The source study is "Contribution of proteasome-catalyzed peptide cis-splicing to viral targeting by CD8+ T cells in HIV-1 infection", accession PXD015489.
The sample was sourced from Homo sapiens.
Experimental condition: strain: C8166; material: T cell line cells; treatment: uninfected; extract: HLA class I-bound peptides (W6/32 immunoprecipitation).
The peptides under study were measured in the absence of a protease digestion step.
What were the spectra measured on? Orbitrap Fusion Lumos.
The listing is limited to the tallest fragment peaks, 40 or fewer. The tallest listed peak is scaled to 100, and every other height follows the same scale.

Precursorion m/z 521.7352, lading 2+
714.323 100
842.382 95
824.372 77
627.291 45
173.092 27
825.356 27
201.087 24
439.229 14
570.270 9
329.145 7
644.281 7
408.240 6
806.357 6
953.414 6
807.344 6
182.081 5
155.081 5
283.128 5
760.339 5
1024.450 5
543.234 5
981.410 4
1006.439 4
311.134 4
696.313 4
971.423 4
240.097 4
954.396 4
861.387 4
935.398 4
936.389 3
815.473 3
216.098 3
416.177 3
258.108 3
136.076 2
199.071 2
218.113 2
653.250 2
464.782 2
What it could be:
1. AEQSGMRTY (99%)
Modifications: none | Calculated mass: 1041.4549 Da | Precursor mass error: +0.9 ppm | Backbone bonds with an ion: 8 of 8 | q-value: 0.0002 | From protein: Pleckstrin homology domain-containing family A member 7 (PLEKHA7, Q6IQ23) | Protein's organism: Homo sapiens | Observed mass: 1041.456 Da | Stretches of unproven order: none
Peak annotations: 714.323 (y6) | 842.382 (y7) | 824.372 (y7-H2O) | 627.291 (y5) | 173.092 (a2) | 825.356 (y7-NH3) | 201.087 (b2) | 439.229 (y3) | 570.270 (y4) | 329.145 (b3) | 953.414 (y8-H2O) | 182.081 (y1) | 283.128 (y2) | 760.339 (b7) | 311.134 (b3-H2O) | 696.313 (y6-H2O) | 971.423 (y8) | 240.097 (int EQ-H2O) | 954.396 (y8-NH3) | 861.387 (b8) | 216.098 (int QS) | 416.177 (b4) | 258.108 (int EQ) | 136.076 (immonium Y)